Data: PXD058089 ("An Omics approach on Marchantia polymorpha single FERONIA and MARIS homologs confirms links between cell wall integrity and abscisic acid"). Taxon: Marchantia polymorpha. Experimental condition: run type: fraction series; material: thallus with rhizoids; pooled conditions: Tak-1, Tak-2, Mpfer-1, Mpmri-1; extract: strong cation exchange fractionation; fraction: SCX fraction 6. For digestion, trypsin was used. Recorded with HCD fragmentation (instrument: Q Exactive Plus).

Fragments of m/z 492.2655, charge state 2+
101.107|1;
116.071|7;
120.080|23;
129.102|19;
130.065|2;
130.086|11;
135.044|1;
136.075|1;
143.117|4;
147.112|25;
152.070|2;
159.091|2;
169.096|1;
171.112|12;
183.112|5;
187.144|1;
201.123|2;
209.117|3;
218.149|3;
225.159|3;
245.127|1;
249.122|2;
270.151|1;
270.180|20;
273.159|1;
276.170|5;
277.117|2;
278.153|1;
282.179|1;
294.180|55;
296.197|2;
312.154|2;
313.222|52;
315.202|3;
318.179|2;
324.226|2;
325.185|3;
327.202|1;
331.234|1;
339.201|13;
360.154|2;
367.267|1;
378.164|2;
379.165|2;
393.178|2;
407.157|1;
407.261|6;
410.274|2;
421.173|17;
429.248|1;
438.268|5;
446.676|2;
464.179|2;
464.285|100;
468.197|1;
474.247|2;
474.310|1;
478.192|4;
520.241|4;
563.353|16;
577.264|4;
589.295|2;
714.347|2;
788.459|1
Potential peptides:
* IGVC(triox)VGIFK | 90%
Modified residues: trioxidation on C4
Molecular formula: C44H74N10O13S
Theoretical neutral mass: 982.5158 Da
Cleavages seen: 7 of 8
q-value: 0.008
Precursor neutral mass: 982.516 Da
Ion assignments: {"imm. K": 101.107, "imm. F": 120.080, "y1-H2O": 129.102, "y1-NH3": 130.086, "a2": 143.117, "y1": 147.112, "b2": 171.112, "b3": 270.180, "y2-H2O": 276.170, "y5 2+": 282.179, "y2": 294.180, "internal GIF": 318.179, "a4": 393.178, "internal GVC(triox)V": 407.157, "y3": 407.261, "b4": 421.173, "y4": 464.285, "b5": 520.241, "y5": 563.353, "b6": 577.264, "y6": 714.347}